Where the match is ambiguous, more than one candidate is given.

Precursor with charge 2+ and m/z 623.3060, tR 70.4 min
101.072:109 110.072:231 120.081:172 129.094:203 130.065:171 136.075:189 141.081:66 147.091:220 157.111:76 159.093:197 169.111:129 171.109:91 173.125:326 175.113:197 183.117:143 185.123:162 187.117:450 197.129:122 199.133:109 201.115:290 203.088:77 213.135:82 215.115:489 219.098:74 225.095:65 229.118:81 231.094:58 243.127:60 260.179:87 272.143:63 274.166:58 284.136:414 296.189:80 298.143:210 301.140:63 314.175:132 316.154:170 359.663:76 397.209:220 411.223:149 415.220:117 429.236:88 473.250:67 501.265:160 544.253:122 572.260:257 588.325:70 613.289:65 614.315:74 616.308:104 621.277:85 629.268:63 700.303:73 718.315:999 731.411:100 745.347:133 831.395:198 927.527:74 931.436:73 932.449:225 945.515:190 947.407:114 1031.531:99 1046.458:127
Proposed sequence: VDVTLPSSYHGA
Conf.: 70%
Observed mass: 1244.597 Da
What each peak is:
imm H: 110.07
imm Y: 136.08
y3+: 284.14
int(DVT-H2O): 298.14
b3+: 314.18
int(DVT): 316.15
y7++: 359.66
b4-H2O+: 397.21
b4+: 415.22
int(DVTL): 429.24
prec-H2O++: 614.32
int(PSSYHG): 629.27
y7-H2O+: 700.30
y7+: 718.32
y8+: 831.40
y9+: 932.45
y10+: 1031.53

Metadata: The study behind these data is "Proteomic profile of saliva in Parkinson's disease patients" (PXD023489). The sample under study is from Homo sapiens. Conditions of this sample: material: saliva. Cleavage enzyme: trypsin. Mass spectrometer: Q Exactive.